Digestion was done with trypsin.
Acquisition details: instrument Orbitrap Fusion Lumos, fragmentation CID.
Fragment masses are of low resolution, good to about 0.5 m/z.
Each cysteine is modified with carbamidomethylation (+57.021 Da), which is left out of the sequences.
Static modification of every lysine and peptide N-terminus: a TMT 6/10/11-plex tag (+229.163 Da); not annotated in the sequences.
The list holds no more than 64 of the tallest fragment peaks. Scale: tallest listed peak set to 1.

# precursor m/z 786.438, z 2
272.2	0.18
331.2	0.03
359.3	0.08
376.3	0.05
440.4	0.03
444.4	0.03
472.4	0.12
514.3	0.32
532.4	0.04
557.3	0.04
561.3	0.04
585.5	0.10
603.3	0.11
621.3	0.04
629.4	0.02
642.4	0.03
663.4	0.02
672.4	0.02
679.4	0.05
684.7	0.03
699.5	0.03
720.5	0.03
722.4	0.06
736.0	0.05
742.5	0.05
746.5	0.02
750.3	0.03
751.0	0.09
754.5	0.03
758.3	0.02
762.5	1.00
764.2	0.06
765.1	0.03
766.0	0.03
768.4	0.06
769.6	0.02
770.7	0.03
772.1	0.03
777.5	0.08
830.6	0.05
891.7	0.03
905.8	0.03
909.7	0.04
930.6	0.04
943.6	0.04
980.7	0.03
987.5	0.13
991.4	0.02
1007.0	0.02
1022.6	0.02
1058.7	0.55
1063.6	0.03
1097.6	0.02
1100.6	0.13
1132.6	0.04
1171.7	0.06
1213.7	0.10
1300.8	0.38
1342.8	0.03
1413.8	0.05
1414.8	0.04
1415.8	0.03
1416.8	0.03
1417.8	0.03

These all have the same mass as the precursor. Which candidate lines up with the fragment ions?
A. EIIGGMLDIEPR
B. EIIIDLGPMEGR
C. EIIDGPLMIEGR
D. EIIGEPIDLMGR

A: EIIGGMLDIEPR. Matched ions (b and y): 18 for A, 6 for B, 6 for C and 8 for D.

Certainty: 0.99
Explained peaks: [(1058.7, "b8"), (1300.8, "b10"), (514.3, "y4"), (272.2, "y2"), (1100.6, "y10"), (987.5, "y9"), (472.4, "b2"), (585.5, "b3"), (1213.7, "y11"), (359.3, "b1"), (777.5, "prec-H2O++"), (1171.7, "b9"), (830.6, "b6"), (742.5, "y6"), (943.6, "b7"), (930.6, "y8"), (331.2, "a1"), (699.5, "b5"), (642.4, "b4"), (444.4, "a2"), (629.4, "y5")]